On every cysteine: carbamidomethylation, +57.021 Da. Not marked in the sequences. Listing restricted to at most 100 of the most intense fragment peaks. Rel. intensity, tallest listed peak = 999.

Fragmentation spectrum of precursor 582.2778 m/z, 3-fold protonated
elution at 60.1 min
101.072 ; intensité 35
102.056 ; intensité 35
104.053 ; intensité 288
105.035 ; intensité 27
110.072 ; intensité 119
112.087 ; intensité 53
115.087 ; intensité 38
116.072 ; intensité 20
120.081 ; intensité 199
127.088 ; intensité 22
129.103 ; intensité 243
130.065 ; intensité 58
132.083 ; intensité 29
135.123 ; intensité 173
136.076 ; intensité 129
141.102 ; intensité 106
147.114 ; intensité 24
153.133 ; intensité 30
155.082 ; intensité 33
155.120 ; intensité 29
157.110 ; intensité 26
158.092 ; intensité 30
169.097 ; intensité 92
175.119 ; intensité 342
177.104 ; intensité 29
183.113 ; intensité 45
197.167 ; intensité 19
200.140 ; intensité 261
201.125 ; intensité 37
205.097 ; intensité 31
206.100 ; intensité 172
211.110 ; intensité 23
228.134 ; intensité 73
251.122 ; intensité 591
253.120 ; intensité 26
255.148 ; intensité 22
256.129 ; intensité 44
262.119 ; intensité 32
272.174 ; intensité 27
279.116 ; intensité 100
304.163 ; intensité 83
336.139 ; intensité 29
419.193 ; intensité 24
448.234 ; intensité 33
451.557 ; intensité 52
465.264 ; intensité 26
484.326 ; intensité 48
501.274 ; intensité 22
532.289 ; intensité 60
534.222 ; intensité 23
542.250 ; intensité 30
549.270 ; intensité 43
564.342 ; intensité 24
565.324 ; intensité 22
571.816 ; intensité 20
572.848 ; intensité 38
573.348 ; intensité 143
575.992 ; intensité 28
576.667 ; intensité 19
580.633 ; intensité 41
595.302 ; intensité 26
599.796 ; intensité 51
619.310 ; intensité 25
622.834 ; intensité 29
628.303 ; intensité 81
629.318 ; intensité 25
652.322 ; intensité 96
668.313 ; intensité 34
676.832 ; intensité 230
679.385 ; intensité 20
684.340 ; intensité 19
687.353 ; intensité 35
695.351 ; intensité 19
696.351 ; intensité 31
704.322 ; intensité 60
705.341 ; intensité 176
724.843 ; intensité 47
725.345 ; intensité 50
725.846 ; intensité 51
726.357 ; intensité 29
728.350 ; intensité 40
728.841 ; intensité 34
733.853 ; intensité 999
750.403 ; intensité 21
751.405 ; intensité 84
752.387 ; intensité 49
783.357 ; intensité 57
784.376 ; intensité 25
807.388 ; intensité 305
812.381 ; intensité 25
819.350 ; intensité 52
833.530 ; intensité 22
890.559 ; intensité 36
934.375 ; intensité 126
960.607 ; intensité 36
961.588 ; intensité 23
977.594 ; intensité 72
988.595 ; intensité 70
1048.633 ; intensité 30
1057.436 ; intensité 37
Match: MFGGPGTASRPSSSRSY
Certainty: almost certain, 99%
Lower-ranked matches: none in contention
PTMs: none
Theoretical neutral mass: 1743.7999 Da
Precursor mass error: +6.7 ppm
Cleavages seen: 8 of 16
Protein's organism: Homo sapiens
Neutral mass: 1743.812 Da
Annotation:
Imm-M 104.053
Imm-R-NH3 112.087
Imm-F 120.081
int(GP-CO) 127.088
Imm-Y 136.076
int(GP) 155.082
int(FG-CO) 177.104
int(FG) 205.097
a2 251.122
int(PGT) 256.129
int(FGG) 262.119
b2 279.116
b3 336.139
y10^2 549.270
y11^2 599.796
y12^2 628.303
y13^2 676.832
y14^2 705.341
y15-H2O^2 724.843
y15-NH3^2 725.345
y15-NH3^2 iso1 725.846
y15^2 733.853
y7 783.357
y16^2 807.388

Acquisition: Sampled organism(s): Homo sapiens. The spectra were recorded with HCD fragmentation.